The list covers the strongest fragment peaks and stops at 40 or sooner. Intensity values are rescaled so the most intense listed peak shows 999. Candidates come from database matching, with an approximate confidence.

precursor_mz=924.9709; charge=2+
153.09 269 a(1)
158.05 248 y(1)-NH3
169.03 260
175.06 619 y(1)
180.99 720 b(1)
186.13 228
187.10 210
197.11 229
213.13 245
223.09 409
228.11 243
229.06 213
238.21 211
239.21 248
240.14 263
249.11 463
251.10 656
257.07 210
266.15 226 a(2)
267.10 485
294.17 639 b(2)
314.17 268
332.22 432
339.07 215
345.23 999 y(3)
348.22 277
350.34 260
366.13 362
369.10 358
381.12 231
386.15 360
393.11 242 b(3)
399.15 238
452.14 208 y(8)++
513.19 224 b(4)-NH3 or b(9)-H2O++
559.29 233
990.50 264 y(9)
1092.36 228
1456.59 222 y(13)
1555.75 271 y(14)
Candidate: (+43.01)-HLVHEVTSPQAFDGLR, 0.40

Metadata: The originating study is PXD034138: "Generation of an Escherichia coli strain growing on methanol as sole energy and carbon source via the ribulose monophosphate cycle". The sample under study is from Escherichia coli. Sample details: material: cells. Cleavage enzyme: trypsin. The spectra were recorded on Orbitrap Fusion Lumos. MS2 resolution: low (0.5 m/z tolerance).